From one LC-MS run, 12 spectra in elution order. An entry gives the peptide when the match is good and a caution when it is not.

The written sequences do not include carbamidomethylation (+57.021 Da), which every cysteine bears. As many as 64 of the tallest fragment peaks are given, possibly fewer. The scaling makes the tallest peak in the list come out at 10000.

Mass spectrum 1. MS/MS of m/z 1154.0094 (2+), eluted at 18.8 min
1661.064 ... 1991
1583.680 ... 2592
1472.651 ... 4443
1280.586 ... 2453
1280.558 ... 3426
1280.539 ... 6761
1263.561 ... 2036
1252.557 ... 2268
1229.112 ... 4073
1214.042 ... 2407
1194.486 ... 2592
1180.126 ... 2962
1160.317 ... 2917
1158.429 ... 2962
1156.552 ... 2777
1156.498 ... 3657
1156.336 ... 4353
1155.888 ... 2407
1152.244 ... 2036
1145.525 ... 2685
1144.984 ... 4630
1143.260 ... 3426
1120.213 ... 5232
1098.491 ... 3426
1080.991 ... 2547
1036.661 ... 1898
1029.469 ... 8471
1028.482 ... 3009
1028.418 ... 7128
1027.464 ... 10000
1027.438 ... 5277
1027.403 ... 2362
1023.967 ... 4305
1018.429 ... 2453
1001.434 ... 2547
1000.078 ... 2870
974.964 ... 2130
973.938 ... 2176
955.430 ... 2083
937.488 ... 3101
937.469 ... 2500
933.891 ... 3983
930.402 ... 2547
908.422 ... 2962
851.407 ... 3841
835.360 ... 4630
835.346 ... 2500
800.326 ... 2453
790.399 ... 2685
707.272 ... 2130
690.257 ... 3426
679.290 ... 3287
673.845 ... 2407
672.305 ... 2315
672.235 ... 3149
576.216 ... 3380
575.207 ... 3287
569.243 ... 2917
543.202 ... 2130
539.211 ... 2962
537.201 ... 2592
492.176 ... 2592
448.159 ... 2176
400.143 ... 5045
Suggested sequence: SGSQ[Deamidated]MTNKPNYAPPPGAAHHDE
Confidence in the match: 0.85
Molecular formula: C97H143N29O35S | Intensity explained: 32% | Neutral mass: 2306.004 Da | Order taken from the database: S1-Q4, T6-N7, P9-Y11, P14-G16, H20-E22
Peak assignments: y3 = 400.143, b5 = 492.176, y4 = 537.201, b6-H2O = 575.207, y6 = 679.290, b7 = 707.272, b8 = 835.360, y17²⁺ = 908.422, y9 = 930.402, y18²⁺ = 973.938, y10 = 1027.464, y19-H2O²⁺ = 1029.469, y11 = 1098.491, p-H2O²⁺ = 1144.984, a12 = 1252.557, b12 = 1280.558, y14 = 1472.651

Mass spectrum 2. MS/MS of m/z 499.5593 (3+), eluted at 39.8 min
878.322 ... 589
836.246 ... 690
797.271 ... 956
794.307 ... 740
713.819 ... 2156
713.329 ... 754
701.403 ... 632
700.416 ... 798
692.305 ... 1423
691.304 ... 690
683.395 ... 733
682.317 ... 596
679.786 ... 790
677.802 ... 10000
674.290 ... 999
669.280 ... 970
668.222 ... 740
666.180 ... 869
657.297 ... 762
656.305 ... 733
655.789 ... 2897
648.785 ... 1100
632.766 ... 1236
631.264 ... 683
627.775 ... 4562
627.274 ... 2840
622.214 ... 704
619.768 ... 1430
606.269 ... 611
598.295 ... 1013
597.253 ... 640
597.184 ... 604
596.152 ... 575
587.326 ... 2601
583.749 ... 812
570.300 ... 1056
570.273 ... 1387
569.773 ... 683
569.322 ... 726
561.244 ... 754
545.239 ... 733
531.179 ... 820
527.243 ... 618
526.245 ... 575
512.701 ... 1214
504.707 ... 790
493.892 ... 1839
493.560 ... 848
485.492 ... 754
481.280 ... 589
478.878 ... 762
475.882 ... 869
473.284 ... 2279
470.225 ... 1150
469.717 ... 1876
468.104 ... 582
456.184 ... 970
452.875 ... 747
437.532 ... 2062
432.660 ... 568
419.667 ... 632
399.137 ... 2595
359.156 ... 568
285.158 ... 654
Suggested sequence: AATDAEAELNGLQR with a calcium ion in place of two protons (+37.947 Da); the site is not settled
Confidence in the match: 0.90
Neutral mass: 1495.656 Da
Peak assignments: int(LNG) = 285.158, b4 = 359.156, y4 = 473.284, y13³⁺ = 475.882, p-H2O³⁺ = 493.560, p-NH3³⁺ = 493.892, y10-NH3²⁺ = 561.244, y5-NH3 = 570.300, y5 = 587.326, b6 = 597.184, y11²⁺ = 627.274, b7 = 668.222, y12-NH3²⁺ = 669.280, y12²⁺ = 677.802, y6-NH3 = 683.395, y6 = 700.416, y13²⁺ = 713.329, b8 = 797.271

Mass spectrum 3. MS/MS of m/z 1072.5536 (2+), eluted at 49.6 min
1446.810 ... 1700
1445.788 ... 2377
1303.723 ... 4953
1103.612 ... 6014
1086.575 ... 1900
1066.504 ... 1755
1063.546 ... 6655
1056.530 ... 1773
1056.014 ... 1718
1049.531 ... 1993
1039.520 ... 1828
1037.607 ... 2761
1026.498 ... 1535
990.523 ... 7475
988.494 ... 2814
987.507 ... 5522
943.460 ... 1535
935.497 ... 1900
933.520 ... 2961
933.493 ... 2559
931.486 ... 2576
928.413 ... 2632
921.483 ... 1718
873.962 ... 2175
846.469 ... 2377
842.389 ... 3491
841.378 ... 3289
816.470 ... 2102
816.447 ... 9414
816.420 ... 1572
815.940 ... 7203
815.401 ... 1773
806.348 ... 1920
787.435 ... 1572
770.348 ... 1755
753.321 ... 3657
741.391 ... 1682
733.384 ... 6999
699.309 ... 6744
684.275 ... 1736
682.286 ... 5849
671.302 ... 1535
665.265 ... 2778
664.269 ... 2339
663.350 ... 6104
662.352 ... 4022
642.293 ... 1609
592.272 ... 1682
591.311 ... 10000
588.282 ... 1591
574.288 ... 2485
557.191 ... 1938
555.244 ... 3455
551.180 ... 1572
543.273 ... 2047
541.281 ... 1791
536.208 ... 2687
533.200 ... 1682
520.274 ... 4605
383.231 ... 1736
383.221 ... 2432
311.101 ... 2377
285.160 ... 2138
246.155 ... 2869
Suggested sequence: unknown
Neutral mass: 2143.093 Da

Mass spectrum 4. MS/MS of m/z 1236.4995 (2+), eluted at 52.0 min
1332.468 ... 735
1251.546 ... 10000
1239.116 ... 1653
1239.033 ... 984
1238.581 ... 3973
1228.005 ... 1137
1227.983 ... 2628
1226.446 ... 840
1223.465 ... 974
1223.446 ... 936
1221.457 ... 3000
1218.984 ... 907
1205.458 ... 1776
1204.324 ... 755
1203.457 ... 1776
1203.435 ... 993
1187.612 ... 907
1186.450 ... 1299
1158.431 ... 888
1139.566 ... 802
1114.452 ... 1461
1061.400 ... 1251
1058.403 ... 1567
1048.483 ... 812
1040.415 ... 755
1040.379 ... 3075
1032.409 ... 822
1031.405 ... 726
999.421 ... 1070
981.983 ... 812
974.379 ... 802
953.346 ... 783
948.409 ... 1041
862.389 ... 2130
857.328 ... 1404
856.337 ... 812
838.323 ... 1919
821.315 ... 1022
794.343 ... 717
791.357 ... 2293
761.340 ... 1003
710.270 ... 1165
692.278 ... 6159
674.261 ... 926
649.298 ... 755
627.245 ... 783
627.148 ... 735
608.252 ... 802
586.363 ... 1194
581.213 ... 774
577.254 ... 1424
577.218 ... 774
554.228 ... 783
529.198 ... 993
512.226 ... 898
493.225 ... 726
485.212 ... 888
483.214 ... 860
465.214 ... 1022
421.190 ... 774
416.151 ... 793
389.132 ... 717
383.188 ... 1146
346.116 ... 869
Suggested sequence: EN[Ammonia-loss]NGIDTEDSYPYEAVDNQCR
Confidence in the match: 0.20
Runners-up: ENN[Ammonia-loss]GIDTEDSYPYEAVDNQCR 0.20
Same sequence; the site is what is uncertain.
Neutral mass: 2470.984 Da
Peak assignments for the first candidate: y4 = 577.254, y5-H2O = 674.261, y5 = 692.278, b7-NH3 = 710.270, y6 = 791.357, b8-H2O = 838.323, b8 = 856.337, y7 = 862.389, b9-H2O = 953.346, b10-H2O = 1040.379, b10 = 1058.403, y19-H2O²⁺ = 1114.452, b11-H2O = 1203.435, b11 = 1221.457, p-NH3²⁺ = 1227.983, y10 = 1251.546

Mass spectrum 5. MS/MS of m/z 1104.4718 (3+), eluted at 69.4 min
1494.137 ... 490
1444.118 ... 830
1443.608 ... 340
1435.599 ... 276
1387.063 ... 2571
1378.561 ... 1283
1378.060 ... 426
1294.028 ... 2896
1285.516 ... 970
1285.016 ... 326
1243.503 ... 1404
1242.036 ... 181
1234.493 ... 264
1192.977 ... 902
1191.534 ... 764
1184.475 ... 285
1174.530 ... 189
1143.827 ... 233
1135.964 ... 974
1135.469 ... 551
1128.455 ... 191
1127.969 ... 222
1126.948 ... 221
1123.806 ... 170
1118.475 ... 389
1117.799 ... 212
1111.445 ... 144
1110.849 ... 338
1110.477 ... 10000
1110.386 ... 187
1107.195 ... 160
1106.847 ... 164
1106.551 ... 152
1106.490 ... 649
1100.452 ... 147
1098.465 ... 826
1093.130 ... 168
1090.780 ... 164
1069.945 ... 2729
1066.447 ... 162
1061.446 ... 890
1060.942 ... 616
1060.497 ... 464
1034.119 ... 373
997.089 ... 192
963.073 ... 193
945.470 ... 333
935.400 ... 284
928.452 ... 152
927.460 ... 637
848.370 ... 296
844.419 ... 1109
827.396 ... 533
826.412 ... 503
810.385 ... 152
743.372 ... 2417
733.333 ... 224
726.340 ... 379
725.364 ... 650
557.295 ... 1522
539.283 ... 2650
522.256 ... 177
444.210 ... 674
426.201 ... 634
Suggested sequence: none found
Neutral mass: 3310.394 Da

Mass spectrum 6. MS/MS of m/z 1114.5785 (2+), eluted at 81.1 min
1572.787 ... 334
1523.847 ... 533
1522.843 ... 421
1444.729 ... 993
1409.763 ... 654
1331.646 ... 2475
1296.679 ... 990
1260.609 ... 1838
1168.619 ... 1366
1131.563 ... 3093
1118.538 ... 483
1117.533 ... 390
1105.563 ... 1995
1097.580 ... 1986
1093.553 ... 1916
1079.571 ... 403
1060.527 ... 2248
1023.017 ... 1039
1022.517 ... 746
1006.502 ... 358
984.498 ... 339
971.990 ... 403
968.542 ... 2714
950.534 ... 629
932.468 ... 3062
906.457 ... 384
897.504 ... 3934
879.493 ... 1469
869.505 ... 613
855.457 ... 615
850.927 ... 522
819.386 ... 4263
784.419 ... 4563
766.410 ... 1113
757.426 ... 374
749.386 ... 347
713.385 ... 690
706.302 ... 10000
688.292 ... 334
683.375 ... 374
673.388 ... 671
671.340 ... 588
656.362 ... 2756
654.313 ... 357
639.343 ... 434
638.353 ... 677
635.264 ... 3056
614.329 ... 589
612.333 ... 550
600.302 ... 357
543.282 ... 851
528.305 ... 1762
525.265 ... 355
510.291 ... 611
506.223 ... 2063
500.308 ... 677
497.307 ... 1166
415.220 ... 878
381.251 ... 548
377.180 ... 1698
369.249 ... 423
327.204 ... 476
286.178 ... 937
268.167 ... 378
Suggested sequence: no confident match
Neutral mass: 2227.142 Da

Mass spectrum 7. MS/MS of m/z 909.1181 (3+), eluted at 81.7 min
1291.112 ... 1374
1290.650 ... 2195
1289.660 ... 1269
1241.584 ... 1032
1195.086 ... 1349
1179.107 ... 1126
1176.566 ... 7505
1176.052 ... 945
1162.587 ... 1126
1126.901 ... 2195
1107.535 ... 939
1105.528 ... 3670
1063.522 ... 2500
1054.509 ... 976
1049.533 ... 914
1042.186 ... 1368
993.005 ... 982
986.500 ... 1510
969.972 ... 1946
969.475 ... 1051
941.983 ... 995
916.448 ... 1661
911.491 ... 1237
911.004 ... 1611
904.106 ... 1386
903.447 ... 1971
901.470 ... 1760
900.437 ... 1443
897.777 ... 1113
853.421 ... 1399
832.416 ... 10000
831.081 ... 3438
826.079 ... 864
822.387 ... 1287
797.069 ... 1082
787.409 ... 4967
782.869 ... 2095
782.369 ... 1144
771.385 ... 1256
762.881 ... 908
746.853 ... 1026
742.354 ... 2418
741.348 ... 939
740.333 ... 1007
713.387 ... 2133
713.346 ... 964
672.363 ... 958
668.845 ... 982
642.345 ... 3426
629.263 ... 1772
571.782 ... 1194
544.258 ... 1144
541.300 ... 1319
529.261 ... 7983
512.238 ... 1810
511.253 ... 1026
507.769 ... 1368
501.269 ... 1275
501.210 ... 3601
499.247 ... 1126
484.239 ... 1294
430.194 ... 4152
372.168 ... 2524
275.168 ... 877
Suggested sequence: AYHEQLTVAEITNAVFEPANQMVK, carrying a sodium ion in place of a proton (+21.982 Da) at an undetermined site
Confidence in the match: 0.40
Neutral mass: 2724.332 Da
Peak assignments: b3 = 372.168, b4 = 501.210, b5 = 629.263, b6 = 742.354, b13²⁺ = 746.853, b14²⁺ = 782.369, b14²⁺ 13C = 782.869, y7 = 787.409, y22³⁺ = 831.081, p-NH3³⁺ = 903.447, y8 = 916.448, y17²⁺ = 941.983, b17²⁺ = 969.972, y9 = 1063.522, y10 = 1162.587

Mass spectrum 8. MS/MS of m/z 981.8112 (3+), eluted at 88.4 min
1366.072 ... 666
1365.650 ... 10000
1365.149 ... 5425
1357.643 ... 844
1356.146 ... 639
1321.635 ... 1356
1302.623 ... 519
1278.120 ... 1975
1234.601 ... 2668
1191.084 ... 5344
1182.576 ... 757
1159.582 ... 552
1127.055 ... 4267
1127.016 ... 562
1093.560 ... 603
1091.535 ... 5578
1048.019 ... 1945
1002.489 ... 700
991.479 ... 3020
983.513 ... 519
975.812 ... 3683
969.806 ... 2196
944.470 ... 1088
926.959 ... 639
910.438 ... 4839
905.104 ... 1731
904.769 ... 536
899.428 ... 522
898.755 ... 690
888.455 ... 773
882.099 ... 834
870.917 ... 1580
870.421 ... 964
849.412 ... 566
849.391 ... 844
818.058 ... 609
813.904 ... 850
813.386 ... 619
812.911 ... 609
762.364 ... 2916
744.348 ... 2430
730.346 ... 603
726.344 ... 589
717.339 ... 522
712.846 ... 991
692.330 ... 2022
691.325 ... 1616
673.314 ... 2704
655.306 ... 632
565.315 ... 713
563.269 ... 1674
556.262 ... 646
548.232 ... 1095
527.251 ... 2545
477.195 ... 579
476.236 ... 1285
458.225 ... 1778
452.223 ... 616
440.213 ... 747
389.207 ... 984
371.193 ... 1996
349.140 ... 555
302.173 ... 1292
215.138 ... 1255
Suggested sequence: TLSSSSQASIEIDSLHEGVDFYSTITR
Confidence in the match: 0.55
Runners-up: TLSSSSQASIEIDSLHEGVD[Methyl]FYSTVTR 0.30
Neutral mass: 2942.412 Da
Peak assignments for the first candidate: b2 = 215.138, b3 = 302.173, b4-H2O = 371.193, b4 = 389.207, b5-H2O = 458.225, b5 = 476.236, b6 = 563.269, b7-H2O = 673.314, b7 = 691.325, y12²⁺ = 712.846, b8-H2O = 744.348, b8 = 762.364, y14²⁺ = 812.911, b9 = 849.391, y15²⁺ = 870.421, y15²⁺ 13C = 870.917, y25³⁺ = 910.438, y16²⁺ = 926.959, b10-H2O = 944.470, p-H2O³⁺ = 975.812, y17²⁺ = 991.479, y8 = 1002.489, y18²⁺ = 1048.019, b11 = 1091.535, y20²⁺ = 1127.055, y21-NH3²⁺ = 1182.576, y21²⁺ = 1191.084, y22²⁺ = 1234.601, y23²⁺ = 1278.120, b13-NH3 = 1302.623, y24²⁺ = 1321.635, y25-H2O²⁺ = 1356.146, y25²⁺ = 1365.149, y25²⁺ 13C = 1365.650

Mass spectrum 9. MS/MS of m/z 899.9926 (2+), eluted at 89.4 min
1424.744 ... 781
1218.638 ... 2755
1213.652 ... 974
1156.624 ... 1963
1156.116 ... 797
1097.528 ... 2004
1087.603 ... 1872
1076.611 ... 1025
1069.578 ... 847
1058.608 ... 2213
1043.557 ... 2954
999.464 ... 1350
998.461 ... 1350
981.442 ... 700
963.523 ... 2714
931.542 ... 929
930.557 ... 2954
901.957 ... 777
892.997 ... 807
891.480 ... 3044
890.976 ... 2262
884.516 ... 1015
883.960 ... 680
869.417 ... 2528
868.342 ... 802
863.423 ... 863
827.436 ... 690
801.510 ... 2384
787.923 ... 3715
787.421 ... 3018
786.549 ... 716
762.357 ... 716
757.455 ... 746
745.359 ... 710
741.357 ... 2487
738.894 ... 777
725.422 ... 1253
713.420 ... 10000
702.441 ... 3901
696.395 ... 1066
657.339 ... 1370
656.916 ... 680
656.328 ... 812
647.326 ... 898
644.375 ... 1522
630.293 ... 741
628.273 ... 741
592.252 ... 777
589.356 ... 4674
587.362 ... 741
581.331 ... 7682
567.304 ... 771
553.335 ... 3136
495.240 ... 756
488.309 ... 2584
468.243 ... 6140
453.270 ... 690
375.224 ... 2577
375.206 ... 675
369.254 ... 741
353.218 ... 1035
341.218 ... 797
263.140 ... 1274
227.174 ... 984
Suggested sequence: [Glu->pyro-Glu]-ELKDICQEVLTLLDK
Confidence in the match: 0.70
Neutral mass: 1797.971 Da
Peak assignments: int(LL) = 227.174, b3 = 353.218, y3 = 375.224, b4 = 468.243, y4 = 488.309, a5 = 553.335, b5 = 581.331, y5 = 589.356, b11-H2O²⁺ = 647.326, b11²⁺ = 656.328, y6 = 702.441, b6 = 741.357, y13²⁺ = 787.923, y7 = 801.510, b7 = 869.417, p-H2O²⁺ = 890.976, p-NH3²⁺ = 891.480, y8 = 930.557, b8-NH3 = 981.442, b8 = 998.461, b8 13C = 999.464, y9 = 1058.608, b9 = 1097.528, y10 = 1218.638, b12 = 1424.744

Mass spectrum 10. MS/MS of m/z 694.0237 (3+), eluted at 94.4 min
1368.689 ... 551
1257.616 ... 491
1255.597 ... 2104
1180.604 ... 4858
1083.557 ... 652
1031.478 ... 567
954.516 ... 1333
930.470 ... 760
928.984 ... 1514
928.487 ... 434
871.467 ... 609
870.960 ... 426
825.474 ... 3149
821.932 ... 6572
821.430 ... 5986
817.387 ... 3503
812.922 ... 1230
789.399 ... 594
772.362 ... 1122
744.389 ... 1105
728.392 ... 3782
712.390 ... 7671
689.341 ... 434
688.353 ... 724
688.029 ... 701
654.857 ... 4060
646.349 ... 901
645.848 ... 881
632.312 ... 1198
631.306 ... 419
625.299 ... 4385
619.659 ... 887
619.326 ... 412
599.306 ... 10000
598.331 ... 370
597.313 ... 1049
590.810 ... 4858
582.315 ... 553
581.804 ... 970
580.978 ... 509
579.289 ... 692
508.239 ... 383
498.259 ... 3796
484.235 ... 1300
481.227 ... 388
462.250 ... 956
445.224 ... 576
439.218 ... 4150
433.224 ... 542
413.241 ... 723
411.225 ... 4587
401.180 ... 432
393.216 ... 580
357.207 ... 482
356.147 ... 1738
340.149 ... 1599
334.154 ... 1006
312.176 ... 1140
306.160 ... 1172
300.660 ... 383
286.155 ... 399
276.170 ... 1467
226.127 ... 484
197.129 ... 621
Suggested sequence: [Glu->pyro-Glu]-EIDVWFKPEEILTWHR
Confidence in the match: 0.75
Neutral mass: 2079.049 Da
Peak assignments: a2 = 197.129, int(FK) = 276.170, int(VW) = 286.155, int(WF-CO) = 306.160, y2 = 312.176, int(WF) = 334.154, b3 = 340.149, int(PEE) = 356.147, int(DVW) = 401.180, a4 = 411.225, y6²⁺ = 413.241, int(VWF) = 433.224, b4 = 439.218, int(WFK) = 462.250, y3-NH3 = 481.227, y3 = 498.259, y13³⁺ = 580.978, y9-H2O²⁺ = 581.804, int(PEEIL) = 582.315, y9²⁺ = 590.810, y4 = 599.306, y14³⁺ = 619.326, y14³⁺ 13C = 619.659, b5 = 625.299, y10-H2O²⁺ = 645.848, y10-NH3²⁺ = 646.349, y10²⁺ = 654.857, p-H2O³⁺ = 688.029, p-NH3³⁺ = 688.353, y5 = 712.390, y11²⁺ = 728.392, b6 = 772.362, y12-NH3²⁺ = 812.922, y12²⁺ = 821.430, y12²⁺ 13C = 821.932, y6 = 825.474, y13²⁺ = 870.960, y13²⁺ 13C = 871.467, y14²⁺ = 928.487, y7 = 954.516, y8 = 1083.557, y9 = 1180.604, b10 = 1255.597, b11 = 1368.689

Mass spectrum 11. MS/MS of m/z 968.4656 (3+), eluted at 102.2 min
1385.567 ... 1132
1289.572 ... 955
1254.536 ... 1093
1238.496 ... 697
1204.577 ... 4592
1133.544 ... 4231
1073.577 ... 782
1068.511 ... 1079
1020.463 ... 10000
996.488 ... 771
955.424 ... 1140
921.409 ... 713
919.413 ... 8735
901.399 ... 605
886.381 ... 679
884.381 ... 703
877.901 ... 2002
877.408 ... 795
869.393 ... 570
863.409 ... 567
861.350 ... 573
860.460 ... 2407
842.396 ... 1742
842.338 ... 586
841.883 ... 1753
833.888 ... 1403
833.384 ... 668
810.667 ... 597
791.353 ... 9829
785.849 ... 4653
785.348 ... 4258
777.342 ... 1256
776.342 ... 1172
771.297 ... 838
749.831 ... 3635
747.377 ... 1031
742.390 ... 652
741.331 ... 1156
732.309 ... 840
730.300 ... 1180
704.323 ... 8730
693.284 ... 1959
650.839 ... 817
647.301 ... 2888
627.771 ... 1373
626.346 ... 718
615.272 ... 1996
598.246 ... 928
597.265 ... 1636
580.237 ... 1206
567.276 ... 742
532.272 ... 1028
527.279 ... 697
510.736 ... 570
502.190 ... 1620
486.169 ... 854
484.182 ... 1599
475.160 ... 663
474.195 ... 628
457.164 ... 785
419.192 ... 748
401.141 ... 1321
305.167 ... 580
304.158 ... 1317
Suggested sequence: DNNGTIDFTEFM[Oxidation]LAIALTQSGDLDER at M+1
Confidence in the match: 0.90
Molecular formula: C123H192N32O47S | Intensity explained: 57% | Neutral mass: 2902.375 Da (M+1 peak) | Order taken from the database: D1-G4, F8-F11, M12-I15, E25-R26
Peak assignments: y2 = 304.158, b4 = 401.141, y3 = 419.192, a5 = 474.195, b5-H2O = 484.182, b5 = 502.190, y9²⁺ = 510.736, y4 = 532.272, y10²⁺ = 567.276, b6-H2O = 597.265, b6-NH3 = 598.246, b6 = 615.272, y5 = 647.301, y6 = 704.323, b7 = 730.300, y14-H2O²⁺ = 742.390, y7 = 791.353, y8-H2O = 901.399, y8 = 919.413, y9 = 1020.463, y10 = 1133.544, y11 = 1204.577, b11 = 1254.536

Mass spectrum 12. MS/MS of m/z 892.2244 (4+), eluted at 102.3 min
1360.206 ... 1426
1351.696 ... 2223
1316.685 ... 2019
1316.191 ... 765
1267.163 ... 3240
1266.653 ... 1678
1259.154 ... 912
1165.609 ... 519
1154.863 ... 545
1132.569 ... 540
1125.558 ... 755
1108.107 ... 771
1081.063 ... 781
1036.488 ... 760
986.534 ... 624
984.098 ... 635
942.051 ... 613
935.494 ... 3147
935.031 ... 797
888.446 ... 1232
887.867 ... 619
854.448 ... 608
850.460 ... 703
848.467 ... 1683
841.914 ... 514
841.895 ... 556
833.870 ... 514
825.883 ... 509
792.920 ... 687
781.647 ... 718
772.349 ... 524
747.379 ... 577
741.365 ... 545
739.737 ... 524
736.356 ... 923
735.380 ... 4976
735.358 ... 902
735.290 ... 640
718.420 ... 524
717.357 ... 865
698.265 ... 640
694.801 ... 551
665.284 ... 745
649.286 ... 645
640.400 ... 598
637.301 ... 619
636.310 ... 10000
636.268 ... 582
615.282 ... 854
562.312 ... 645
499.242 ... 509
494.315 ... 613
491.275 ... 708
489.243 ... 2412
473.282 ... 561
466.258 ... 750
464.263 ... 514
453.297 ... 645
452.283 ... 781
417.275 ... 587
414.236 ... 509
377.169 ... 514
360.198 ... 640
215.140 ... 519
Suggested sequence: none found
Neutral mass: 3564.868 Da

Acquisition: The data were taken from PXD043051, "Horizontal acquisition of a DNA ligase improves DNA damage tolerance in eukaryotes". Species of origin: Adineta vaga. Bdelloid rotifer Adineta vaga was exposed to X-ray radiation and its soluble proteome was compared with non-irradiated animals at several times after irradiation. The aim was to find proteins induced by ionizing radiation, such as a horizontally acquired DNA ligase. Conditions of this sample: material: whole animal soluble protein extract. Digestion enzyme: trypsin. Spectra were acquired on timsTOF Pro.